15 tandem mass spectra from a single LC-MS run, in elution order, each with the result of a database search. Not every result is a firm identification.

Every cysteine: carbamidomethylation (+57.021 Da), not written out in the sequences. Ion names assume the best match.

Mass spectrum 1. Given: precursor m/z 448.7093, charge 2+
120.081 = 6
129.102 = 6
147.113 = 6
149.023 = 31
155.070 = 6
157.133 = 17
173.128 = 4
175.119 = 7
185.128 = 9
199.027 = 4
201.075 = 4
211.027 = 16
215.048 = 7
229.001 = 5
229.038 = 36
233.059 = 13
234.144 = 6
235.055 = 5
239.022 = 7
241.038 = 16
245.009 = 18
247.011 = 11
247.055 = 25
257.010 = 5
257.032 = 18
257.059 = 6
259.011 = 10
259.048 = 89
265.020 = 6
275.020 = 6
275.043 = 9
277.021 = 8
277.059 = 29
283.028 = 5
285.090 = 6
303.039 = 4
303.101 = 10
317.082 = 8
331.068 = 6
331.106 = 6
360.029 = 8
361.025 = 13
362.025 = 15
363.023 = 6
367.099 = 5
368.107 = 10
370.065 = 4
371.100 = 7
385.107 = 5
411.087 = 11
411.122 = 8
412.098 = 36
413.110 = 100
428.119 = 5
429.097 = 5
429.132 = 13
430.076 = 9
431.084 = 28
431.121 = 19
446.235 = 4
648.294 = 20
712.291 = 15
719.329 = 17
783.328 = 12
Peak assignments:
648.294,y6-CH4SO
719.329,y7-CH4SO
157.133,a2
712.291,y6
783.328,y7
185.128,b2
175.119,y1
446.235,y4-CH4SO
Peptide matches: {"IASDM[Oxidation]TSR": 0.45, "something else": 0.55}

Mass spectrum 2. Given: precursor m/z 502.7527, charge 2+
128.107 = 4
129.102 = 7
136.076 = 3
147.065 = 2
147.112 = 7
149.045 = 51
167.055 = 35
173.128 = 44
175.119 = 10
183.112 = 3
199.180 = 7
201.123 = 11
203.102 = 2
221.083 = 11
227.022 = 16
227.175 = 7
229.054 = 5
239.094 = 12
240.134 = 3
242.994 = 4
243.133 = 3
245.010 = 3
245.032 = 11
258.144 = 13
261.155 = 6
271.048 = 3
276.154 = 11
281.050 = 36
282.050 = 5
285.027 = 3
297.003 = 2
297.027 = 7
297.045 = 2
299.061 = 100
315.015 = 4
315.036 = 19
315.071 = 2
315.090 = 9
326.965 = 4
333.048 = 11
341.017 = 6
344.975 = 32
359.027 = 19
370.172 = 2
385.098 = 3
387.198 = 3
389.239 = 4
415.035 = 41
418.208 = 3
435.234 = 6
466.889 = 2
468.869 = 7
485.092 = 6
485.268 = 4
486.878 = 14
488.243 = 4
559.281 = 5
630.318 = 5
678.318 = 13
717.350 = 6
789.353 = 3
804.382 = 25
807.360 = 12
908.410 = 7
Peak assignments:
173.128,a2
804.382,y8
201.123,b2
175.119,y1
717.350,y7
559.281,y5
630.318,y6
488.243,y4
387.198,y3
183.112,b2-H2O
370.172,y3-NH3
Peptide matches: {"SISSAATPDR": 0.95}
Chemical formula: C40H69N13O17
Precursor mass error: -2.6 ppm
Protein match: MAP/microtubule affinity-regulating kinase 3 (MARK3, P27448)
Residues: 543-552
Organism: Homo sapiens
Termini: one end was not made by the enzyme

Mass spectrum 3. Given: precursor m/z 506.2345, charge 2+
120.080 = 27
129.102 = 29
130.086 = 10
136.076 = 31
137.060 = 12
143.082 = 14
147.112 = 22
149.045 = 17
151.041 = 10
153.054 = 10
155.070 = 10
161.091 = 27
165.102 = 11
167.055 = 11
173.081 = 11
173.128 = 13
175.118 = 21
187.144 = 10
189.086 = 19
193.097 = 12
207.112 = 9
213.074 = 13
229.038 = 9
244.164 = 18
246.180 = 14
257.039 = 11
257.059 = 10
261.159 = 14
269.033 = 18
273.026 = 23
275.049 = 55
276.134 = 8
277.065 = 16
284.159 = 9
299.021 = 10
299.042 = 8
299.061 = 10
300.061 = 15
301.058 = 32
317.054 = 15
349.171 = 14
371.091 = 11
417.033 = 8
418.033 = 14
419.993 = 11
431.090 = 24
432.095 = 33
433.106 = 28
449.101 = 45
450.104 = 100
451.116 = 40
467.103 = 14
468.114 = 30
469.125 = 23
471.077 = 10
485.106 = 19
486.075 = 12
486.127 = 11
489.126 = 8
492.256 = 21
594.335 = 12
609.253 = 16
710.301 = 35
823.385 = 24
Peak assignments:
710.301,y6
129.102,y1-H2O
161.091,a2
823.385,y7
147.112,y1
189.086,b2
609.253,y5
349.171,y3
130.086,y1-NH3
284.159,b3-H2O
Peptide matches: {"STLTMESDK": 0.90}
Chemical formula: C40H70N10O18S
Precursor mass error: -4.5 ppm
Termini: one end was not made by the enzyme

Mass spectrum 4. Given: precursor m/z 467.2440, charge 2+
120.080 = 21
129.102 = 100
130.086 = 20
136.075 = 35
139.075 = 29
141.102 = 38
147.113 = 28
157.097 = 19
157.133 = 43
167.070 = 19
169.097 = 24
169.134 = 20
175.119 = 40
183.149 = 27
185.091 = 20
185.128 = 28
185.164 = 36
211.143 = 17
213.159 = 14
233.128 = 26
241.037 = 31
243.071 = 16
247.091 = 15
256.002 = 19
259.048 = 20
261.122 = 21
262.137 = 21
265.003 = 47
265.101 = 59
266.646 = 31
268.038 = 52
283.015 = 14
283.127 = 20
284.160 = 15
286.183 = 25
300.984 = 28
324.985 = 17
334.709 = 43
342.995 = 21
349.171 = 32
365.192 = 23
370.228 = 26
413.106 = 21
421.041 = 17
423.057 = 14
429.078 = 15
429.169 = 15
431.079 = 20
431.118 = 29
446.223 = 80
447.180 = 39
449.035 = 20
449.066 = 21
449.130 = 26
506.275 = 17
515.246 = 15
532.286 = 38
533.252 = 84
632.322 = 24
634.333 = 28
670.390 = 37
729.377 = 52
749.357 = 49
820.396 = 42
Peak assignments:
749.357,y6
157.133,a2
820.396,y7
175.119,y1
185.128,b2
634.333,y5
506.275,y4
Peptide matches: {"LADQMISR": 0.90}
Chemical formula: C38H68N12O13S
Precursor mass error: -1.6 ppm
Termini: one end was not made by the enzyme

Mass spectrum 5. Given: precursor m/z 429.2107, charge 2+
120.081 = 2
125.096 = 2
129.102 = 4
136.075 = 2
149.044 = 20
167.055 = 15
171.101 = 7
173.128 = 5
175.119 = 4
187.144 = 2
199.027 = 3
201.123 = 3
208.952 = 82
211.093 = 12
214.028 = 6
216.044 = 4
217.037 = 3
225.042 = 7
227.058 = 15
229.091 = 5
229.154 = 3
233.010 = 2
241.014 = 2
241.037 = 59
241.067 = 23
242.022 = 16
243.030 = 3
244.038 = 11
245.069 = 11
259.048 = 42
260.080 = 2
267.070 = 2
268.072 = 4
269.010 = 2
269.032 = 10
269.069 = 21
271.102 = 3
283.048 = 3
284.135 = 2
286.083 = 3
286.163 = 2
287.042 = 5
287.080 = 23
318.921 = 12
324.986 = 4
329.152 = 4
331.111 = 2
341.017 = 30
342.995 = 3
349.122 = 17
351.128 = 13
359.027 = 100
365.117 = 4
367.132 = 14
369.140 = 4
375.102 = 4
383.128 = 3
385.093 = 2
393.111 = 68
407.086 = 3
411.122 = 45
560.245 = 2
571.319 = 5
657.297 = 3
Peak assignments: -
Peptide matches: none found

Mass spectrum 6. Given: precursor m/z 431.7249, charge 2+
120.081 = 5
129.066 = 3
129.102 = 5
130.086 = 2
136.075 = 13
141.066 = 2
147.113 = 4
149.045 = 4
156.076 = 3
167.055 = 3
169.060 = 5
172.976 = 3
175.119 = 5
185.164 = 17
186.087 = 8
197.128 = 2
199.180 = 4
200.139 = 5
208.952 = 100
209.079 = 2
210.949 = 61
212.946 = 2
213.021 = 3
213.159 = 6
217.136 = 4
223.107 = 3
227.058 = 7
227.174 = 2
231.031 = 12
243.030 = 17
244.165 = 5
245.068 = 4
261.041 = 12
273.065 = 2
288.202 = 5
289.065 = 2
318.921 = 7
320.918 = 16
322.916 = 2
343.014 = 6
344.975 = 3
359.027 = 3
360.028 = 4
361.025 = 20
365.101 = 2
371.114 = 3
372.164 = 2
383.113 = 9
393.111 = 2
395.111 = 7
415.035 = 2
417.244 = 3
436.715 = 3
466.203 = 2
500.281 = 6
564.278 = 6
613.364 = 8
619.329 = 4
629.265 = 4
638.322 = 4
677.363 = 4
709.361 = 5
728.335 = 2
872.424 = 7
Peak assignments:
613.364,y5-CH4SO
186.087,b2
500.281,y4-CH4SO
564.278,y4
175.119,y1
169.060,b2-NH3
288.202,y2
677.363,y5
417.244,y3
Peptide matches: {"GQIM[Oxidation]EIR": 0.85, "something else": 0.15}
Chemical formula: C35H63N11O12S
Precursor mass error: -3.0 ppm
Termini: one end was not made by the enzyme

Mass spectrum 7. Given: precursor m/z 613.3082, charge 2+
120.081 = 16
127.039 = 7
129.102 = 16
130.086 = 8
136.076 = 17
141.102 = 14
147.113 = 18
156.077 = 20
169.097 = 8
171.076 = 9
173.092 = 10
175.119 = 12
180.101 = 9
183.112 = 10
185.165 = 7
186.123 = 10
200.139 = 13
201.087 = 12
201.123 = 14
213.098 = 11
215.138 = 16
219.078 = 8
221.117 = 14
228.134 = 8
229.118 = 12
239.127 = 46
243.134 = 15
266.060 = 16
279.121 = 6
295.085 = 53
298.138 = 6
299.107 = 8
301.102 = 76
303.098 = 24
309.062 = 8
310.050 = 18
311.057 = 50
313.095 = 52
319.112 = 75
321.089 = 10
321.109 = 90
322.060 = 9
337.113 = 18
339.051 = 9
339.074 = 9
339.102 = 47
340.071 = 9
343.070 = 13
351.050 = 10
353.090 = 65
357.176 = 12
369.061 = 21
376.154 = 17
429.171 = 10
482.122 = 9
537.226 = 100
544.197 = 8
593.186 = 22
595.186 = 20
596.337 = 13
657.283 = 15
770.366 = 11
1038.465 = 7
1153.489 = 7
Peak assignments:
156.077,y1
215.138,a2
657.283,y6
243.134,b2
357.176,b3
770.366,y7
213.098,y2
429.171,y4
544.197,y5
Peptide matches: {"LENVLLDSEGH": 0.90}
Chemical formula: C52H84N14O20
Precursor mass error: +2.6 ppm
Protein match: Ribosomal protein S6 kinase alpha-4 (RPS6KA4, O75676)
Residues: 164-174
Organism: Homo sapiens
Termini: one end was not made by the enzyme

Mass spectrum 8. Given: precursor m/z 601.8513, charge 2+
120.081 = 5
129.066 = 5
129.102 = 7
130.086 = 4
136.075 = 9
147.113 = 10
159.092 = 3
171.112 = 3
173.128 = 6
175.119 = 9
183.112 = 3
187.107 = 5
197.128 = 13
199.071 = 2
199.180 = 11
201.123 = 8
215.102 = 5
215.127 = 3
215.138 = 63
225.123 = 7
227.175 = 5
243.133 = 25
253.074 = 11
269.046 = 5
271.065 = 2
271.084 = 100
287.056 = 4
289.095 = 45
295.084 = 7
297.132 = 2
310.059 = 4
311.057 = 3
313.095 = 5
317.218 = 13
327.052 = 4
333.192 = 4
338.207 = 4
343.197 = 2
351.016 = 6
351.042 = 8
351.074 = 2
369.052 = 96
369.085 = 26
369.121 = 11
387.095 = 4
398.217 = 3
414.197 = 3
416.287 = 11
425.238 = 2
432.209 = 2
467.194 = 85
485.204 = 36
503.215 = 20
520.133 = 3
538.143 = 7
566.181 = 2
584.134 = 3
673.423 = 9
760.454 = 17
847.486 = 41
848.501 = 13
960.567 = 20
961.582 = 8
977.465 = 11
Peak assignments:
215.138,a2
847.486,y9
243.133,b2
960.567,y10
760.454,y8
317.218,y3
416.287,y4
147.113,y1
673.423,y7
129.102,y1-H2O
225.123,b2-H2O
338.207,b3-H2O
130.086,y1-NH3
343.197,internal-SVVG
425.238,b4-H2O
Peptide matches: {"EIISSASVVGLK": 0.99}
Chemical formula: C53H95N13O18
Precursor mass error: -3.1 ppm
Protein match: Cullin-associated NEDD8-dissociated protein 1 (CAND1, Q86VP6)
Residues: 915-926
Organism: Homo sapiens

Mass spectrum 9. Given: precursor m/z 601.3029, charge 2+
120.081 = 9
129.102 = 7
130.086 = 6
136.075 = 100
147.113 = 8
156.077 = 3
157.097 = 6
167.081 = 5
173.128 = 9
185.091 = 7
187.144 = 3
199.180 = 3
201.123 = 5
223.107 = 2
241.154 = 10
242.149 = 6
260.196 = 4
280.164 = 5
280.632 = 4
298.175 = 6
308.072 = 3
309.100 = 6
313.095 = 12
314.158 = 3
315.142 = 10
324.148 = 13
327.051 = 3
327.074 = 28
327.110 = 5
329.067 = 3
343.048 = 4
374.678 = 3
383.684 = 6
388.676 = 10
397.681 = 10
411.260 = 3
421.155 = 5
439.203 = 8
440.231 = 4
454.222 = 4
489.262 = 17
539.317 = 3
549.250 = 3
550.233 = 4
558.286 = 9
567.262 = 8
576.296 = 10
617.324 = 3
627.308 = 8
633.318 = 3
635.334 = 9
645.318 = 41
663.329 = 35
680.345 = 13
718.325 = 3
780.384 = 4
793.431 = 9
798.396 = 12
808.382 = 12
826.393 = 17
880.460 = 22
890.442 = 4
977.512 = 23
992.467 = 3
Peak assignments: -
Peptide matches: unknown

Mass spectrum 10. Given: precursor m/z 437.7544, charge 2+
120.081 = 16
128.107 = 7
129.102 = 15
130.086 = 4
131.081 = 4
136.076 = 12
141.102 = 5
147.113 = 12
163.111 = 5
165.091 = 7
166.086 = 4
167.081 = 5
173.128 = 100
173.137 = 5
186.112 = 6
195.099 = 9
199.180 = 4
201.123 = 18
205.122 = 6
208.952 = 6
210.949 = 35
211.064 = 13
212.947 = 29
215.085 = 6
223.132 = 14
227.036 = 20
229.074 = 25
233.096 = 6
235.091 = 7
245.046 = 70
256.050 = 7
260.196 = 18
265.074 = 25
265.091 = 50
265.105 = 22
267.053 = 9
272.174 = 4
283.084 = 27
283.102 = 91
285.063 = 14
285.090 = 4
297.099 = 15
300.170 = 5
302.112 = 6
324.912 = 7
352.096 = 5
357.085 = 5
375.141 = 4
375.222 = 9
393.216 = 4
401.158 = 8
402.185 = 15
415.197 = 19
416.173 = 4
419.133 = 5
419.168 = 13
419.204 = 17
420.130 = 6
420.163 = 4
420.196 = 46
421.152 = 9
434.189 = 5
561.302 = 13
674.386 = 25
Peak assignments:
173.128,a2
674.386,y5
260.196,y2
201.123,b2
129.102,y1-H2O
561.302,y4
147.113,y1
375.222,y3
130.086,y1-NH3
Peptide matches: {"SILWDLK": 0.85, "something else": 0.15}
Chemical formula: C42H67N9O11
Precursor mass error: -2.0 ppm
Protein match: Surfeit locus protein 4 (SURF4, O15260)
Residues: 109-115
Organism: Homo sapiens
Termini: one end was not made by the enzyme

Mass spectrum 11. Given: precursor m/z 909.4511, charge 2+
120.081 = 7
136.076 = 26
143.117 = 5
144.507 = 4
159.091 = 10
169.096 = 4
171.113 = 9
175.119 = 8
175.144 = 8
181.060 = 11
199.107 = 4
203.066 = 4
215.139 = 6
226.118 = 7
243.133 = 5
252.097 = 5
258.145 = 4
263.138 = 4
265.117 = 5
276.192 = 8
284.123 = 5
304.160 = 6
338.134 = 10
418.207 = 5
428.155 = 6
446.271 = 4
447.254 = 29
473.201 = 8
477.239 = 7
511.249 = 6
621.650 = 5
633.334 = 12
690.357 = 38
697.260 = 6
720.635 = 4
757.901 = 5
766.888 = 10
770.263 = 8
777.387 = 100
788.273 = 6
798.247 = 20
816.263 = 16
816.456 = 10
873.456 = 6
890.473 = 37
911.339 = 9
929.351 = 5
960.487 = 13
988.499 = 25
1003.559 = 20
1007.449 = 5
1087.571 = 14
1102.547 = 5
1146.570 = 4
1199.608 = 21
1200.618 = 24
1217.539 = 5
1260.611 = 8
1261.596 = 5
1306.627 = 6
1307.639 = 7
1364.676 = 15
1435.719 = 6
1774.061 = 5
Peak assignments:
136.076,imm(Y)
988.499,y9
1364.676,y13
1087.571,y10
816.456,y7
766.888,y15++
171.113,b2
175.119,y1
226.118,internal-PAG
1307.639,y12
304.160,y2
1435.719,y14
511.249,b6
284.123,internal-DPA
143.117,a2
258.145,a3
Peptide matches: {"GIDPAGGYVGDSALQLER": 0.99}
Chemical formula: C78H124N22O28
Precursor mass error: -4.3 ppm
Protein match: Tubulin beta-6 chain (TUBB6, Q9BUF5)
Residues: 29-46
Organism: Homo sapiens
Termini: one end was not made by the enzyme

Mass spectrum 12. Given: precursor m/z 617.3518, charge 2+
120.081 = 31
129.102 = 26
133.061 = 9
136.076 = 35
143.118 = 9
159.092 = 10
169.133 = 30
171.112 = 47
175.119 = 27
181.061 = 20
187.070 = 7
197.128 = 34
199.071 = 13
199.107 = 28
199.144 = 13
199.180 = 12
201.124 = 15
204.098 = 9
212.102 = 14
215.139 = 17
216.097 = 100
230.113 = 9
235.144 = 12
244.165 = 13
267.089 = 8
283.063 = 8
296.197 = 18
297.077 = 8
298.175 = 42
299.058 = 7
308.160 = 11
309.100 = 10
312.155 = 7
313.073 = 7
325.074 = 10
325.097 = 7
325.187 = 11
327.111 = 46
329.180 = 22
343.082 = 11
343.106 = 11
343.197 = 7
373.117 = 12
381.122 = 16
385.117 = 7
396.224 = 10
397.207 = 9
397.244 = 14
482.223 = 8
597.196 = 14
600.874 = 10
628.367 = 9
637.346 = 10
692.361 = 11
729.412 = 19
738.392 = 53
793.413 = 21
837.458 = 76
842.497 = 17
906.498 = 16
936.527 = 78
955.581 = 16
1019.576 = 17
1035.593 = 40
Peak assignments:
936.527,y7
837.458,y6
738.392,y5
171.112,a2
298.175,b3
1035.593,y8
136.076,imm(Y)
199.107,b2
175.119,y1
296.197,internal-PVV
397.244,b4
637.346,y4
159.092,imm(W)
Peptide matches: {"TPVVVTLWYR": 0.99}
Chemical formula: C60H92N14O14
Precursor mass error: -2.2 ppm
Termini: one end was not made by the enzyme

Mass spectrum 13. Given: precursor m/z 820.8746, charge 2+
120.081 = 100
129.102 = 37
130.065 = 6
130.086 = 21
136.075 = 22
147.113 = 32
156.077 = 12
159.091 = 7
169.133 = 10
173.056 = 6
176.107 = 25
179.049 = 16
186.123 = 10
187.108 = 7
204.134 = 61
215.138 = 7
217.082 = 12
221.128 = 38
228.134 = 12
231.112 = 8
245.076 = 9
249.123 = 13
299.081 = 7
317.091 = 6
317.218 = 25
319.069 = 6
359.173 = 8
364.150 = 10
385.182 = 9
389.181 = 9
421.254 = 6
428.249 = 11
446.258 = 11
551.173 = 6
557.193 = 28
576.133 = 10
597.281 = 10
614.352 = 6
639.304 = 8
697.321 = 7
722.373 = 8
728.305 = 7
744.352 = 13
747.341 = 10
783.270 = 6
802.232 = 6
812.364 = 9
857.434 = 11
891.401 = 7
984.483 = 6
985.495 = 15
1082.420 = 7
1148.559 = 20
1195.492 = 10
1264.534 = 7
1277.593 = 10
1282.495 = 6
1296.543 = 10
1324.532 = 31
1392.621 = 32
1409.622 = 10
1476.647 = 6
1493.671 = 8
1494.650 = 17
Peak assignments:
120.081,imm(F)
204.134,y2
221.128,a2
129.102,y1-H2O
147.113,y1
1392.621,y11
1324.532,b10
317.218,y3
136.075,imm(Y)
130.086,y1-NH3
1148.559,y9
1494.650,b12
985.495,y8
744.352,y6
249.123,b2
217.082,internal-TD
857.434,y7
428.249,y4-H2O
446.258,y4
1277.593,y10
186.123,y2-H2O
1195.492,b9
1296.543,a10
597.281,y5
364.150,b3
747.341,y12++
812.364,prec-NH3++
245.076,internal-DE
1493.671,y12
639.304,y10++
231.112,b2-H2O
187.108,y2-NH3
Peptide matches: {"FTDEYQLFEELGK + a sodium ion in place of a proton (+21.982 Da) (site open)": 0.90}
Protein match: Calcium/calmodulin-dependent protein kinase type II subunit delta (CAMK2D, Q13557)
Residues: 10-22
Organism: Homo sapiens

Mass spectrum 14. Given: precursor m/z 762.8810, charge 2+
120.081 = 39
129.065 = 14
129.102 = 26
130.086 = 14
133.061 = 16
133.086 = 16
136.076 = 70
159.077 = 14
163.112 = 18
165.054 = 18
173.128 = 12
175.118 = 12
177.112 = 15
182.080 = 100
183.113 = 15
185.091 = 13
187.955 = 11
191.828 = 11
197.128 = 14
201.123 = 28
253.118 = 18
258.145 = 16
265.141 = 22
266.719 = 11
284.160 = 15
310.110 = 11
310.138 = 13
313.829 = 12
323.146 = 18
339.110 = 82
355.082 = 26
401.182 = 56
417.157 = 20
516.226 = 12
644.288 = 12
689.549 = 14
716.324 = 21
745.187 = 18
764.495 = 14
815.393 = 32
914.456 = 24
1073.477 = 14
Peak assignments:
182.080,y1
136.076,imm(Y)
815.393,b7
201.123,b2
914.456,b8
417.157,internal-TGEE
253.118,y2
258.145,b3
183.113,b2-H2O
310.138,y3
173.128,a2
516.226,b5
Peptide matches: {"VTGEEWLVTTVGAY": 0.99}
Chemical formula: C70H105N15O23
Precursor mass error: -2.2 ppm
Protein match: Major vault protein (MVP, Q14764)
Residues: 191-204
Organism: Homo sapiens
Termini: one end was not made by the enzyme

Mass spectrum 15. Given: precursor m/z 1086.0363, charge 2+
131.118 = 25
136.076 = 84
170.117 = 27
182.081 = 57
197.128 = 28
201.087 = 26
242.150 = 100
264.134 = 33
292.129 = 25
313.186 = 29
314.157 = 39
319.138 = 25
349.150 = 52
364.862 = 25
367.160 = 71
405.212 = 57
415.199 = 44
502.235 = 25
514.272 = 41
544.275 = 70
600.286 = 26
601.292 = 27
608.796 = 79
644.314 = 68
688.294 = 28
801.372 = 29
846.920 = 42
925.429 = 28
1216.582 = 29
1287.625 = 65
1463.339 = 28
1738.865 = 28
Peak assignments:
136.076,imm(Y)
367.160,y3
1287.625,b13
182.081,y1
405.212,internal-LQY
349.150,y3-H2O
415.199,b4
514.272,b5
1216.582,b12
313.186,internal-ALQ
1738.865,y16-H2O
197.128,b2
601.292,b6
502.235,internal-PSMVS
Peptide matches: {"VPSMVSTSLNAEALQYLQGY": 0.90}
Chemical formula: C96H151N23O32S
Precursor mass error: -1.6 ppm
Protein match: Exportin-2 (CSE1L, P55060)
Residues: 943-962
Organism: Homo sapiens
Termini: one end was not made by the enzyme

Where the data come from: Sample origin: Homo sapiens. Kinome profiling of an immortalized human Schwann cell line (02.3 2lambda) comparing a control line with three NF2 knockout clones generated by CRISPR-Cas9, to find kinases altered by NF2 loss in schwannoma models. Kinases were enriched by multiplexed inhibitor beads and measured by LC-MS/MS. Cell lysates (1 mg protein) enriched on multiplexed kinase inhibitor beads (MIB), eluted, reduced, alkylated, trypsin digested, desalted; nanoLC C18 120-min gradient, Orbitrap data-dependent HCD MS/MS. Conditions of this sample: strain: hTERT ipn02.3 2lambda Schwann cell line; material: cultured Schwann cells; genotype: NF2 knockout; clone: NF2 knockout clone 3; medium: DMEM with 10% fetal bovine serum; extract: multiplexed kinase inhibitor bead (MIB) enrichment. Proteolytic enzyme: trypsin. Acquisition: HCD on Q Exactive HF.